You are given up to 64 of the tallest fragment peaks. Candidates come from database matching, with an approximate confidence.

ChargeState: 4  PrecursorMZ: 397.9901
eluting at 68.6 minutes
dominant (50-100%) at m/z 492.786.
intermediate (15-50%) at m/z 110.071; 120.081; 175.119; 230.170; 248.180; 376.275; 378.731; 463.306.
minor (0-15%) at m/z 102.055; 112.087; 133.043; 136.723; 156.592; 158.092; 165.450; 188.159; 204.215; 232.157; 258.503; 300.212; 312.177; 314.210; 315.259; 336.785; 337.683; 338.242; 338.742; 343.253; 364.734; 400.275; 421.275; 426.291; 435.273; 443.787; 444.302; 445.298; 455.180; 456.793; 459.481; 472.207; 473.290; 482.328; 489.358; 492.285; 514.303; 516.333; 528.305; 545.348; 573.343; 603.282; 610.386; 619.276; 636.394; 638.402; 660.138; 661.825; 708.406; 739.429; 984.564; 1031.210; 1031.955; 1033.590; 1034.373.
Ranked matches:
  (tmt)-RLQELDAASK(tmt) (prob. 99%)
PTMs: a TMT 6/10/11-plex tag on the N-terminus and a TMT 6/10/11-plex tag on K10
Matched intensity: 50%
Protein: Clathrin light chain B (Cltb, Q6IRU5)
Protein positions: 113-122
Measured neutral mass: 1587.931 Da
Order not fixed by the main ion series: R1-Q3
Explained peaks: 492.786: b6++ | 463.306: y2 | 376.275: y1 | 230.170: tag ion | 378.731: b4++ | 528.305: b7++ | 102.055: imm E | 435.273: b5++ | 739.429: b4-NH3 | 314.210: b3++ | 610.386: b3-NH3 | 516.333: y3-H2O | 984.564: b6 | 232.157: y2++ | 482.328: b2-NH3 | 445.298: y2-H2O | 112.087: imm R-NH3

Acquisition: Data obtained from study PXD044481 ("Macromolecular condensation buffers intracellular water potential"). The sample was sourced from Mus musculus. Experimental condition: material: primary lung fibroblasts; tmt channels: control, hypoosmotic, hyperosmotic, low temperature, high temperature (duplicates) mixed in one run. Proteolytic enzyme: trypsin. The instrument in this experiment was Q Exactive; ions were fragmented by HCD.